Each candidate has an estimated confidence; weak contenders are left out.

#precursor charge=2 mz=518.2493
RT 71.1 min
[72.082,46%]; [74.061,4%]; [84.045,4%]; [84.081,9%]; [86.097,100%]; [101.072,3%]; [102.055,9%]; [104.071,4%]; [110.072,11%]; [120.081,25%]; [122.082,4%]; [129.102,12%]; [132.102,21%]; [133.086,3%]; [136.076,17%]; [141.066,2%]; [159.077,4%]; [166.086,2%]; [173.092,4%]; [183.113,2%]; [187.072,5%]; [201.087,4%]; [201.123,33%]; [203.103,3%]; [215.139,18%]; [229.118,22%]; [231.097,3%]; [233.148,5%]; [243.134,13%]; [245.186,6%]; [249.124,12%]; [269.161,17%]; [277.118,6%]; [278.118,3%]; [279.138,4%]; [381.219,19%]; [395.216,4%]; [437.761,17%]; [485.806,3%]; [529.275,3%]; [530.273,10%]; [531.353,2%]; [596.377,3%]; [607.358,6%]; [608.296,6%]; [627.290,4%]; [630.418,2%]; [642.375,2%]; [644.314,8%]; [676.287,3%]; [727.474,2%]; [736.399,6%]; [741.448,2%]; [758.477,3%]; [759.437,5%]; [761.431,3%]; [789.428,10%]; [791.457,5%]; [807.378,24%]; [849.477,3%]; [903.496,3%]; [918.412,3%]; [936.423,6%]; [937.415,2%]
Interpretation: VEYNGGFHL (confidence 99%)
Elemental formula: C48H66N12O14; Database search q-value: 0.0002; Protein: PDZ domain-containing protein 8 (PDZD8, Q8NEN9); Measured neutral mass: 1034.484 Da; Order not shown by the fragments: G5-F7
Identified fragments:
  86.097 immonium L/I
  72.082 immonium V
  201.123 a2+
  120.081 immonium F
  807.378 y7+
  229.118 b2+
  132.102 y1+
  136.076 immonium Y
  269.161 y2+
  110.072 immonium H
  530.273 y5+
  102.055 immonium E
  644.314 y6+
  936.423 y8+
  84.045 immonium E-H2O
  627.290 y6-NH3+
  918.412 y8-H2O+

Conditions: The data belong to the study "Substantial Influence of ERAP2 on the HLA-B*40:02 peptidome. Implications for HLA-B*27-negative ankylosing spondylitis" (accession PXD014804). The material is from Homo sapiens. Recorded for this sample: strain: HMy2.C1R transfected with HLA-B*40:02; material: B lymphoblastoid cells; extract: HLA class I-bound peptides (W6/32 immunoaffinity, acid elution). Prep note: protease digestion skipped. The fragmentation method was HCD, and the measurements were made on Q Exactive.